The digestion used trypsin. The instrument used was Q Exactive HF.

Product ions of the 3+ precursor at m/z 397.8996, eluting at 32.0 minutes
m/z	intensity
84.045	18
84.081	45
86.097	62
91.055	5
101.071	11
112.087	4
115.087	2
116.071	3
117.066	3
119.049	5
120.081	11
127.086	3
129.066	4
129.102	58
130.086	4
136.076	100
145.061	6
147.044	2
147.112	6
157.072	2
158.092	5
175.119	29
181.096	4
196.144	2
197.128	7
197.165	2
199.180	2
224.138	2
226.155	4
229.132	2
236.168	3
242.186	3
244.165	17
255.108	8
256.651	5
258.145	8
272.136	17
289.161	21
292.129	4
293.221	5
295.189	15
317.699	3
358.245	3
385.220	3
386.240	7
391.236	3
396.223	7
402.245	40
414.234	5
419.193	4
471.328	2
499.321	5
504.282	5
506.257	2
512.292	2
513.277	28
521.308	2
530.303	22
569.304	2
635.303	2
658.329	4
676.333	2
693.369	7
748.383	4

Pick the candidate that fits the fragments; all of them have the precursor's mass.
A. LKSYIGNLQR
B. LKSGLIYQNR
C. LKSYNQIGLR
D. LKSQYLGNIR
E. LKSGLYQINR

Answer: E

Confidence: near certain, 98%
Peak labels: y1 = 175.119, y2 = 289.161, y3 = 402.245, y4 = 530.303, y5 = 693.369, b2 = 242.186, b4 = 386.240, b5 = 499.321, y1-NH3 = 158.092, y2-NH3 = 272.136, y3-NH3 = 385.220, y4-H2O = 512.292, y4-NH3 = 513.277, y5-NH3 = 676.333, a4 = 358.245, a5 = 471.328, internal SG-CO = 117.066, internal SG = 145.061, internal SGL = 258.145, internal YQ = 292.129, immonium Q-NH3 = 84.045, immonium K-NH3 = 84.081, immonium L/I = 86.097, immonium Q = 101.071, immonium R-NH3 = 112.087, immonium Y = 136.076